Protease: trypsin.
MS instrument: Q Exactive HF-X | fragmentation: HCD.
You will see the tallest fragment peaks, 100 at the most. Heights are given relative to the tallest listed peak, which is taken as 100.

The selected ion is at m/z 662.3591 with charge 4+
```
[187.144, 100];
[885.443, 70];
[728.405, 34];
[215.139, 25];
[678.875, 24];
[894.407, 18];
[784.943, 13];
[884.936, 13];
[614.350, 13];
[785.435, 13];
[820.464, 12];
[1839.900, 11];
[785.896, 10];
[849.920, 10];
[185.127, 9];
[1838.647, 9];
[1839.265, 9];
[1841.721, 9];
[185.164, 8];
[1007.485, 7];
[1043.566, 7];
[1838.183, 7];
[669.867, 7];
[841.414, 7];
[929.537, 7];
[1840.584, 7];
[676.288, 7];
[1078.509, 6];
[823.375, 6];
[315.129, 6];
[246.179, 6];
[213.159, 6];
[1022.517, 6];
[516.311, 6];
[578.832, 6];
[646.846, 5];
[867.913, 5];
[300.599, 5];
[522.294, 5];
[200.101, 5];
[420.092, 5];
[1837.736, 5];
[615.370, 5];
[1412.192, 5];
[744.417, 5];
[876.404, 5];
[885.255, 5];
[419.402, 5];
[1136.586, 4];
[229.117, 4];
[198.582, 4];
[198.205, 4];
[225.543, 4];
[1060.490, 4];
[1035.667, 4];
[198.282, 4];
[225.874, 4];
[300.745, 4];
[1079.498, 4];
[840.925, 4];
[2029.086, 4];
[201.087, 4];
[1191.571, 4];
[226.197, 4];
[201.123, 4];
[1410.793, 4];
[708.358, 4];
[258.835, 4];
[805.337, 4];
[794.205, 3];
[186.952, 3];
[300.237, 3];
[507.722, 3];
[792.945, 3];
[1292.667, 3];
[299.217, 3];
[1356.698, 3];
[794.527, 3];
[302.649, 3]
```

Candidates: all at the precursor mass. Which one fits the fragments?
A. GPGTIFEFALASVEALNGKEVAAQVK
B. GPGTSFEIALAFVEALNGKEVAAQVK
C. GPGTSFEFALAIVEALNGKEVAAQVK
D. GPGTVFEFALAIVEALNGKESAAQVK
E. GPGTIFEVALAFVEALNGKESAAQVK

C, GPGTSFEFALAIVEALNGKEVAAQVK. Matched b and y ions stand at 10 for A, 11 for B, 16 for C, 2 for D and 2 for E.

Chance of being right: 99%
Marked peaks: 728.405 [y14 2+], 678.875 [y13 2+], 894.407 [b9], 784.943 [y15 2+], 614.350 [y12 2+], 820.464 [y16 2+], 1007.485 [b10], 1043.566 [y10], 669.867 [y13-H2O 2+], 929.537 [y9], 676.288 [b7], 1078.509 [b11], 246.179 [y2], 516.311 [y5], 578.832 [y11 2+], 522.294 [y10 2+], 615.370 [y6], 744.417 [y7], 1060.490 [b11-H2O], 1191.571 [b12], 805.337 [b8-H2O]